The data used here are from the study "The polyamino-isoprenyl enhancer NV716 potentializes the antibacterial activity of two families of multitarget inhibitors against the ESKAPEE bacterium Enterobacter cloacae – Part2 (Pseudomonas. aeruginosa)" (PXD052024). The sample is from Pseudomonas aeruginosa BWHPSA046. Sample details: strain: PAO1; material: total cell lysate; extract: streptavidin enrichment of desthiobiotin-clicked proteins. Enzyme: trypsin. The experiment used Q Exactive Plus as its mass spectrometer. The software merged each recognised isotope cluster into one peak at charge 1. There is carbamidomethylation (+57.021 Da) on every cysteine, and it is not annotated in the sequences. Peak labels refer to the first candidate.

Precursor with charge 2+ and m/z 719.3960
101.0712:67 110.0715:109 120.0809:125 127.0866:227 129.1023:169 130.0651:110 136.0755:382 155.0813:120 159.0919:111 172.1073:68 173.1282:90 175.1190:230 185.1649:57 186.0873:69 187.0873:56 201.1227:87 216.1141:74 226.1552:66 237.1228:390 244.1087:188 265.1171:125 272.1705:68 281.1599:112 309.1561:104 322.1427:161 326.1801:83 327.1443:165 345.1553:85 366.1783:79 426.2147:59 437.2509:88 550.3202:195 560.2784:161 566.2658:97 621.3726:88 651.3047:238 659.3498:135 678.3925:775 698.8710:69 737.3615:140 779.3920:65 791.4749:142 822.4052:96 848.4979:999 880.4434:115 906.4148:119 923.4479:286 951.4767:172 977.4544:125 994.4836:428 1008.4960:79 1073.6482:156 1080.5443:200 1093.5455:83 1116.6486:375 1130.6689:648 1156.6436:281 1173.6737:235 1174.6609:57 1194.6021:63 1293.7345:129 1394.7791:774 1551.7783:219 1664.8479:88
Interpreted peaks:
136.0755 → imm(Y)
175.1190 → y1
237.1228 → a2
265.1171 → b2
322.1427 → b3
326.1801 → int GPK(carb)
437.2509 → y3
550.3202 → y10-NH3²⁺
621.3726 → y5
678.3925 → y6
791.4749 → y7
848.4979 → y8
1116.6486 → y10
1156.6436 → y11-NH3
1173.6737 → y11
Proposed peptide: TYGPK(carb)GIGALYVR
Probability correct: 90%
Modified residues: carbamylation on K5; Formula: C66H104N18O18; Calculated mass: 1436.7776 Da; Precursor mass error: -0.1 ppm; Bond coverage: 8 of 12; Taxon: Pseudomonas aeruginosa; Order taken from the database: T1-Y2, P4-K5, A9-L10, Y11-V12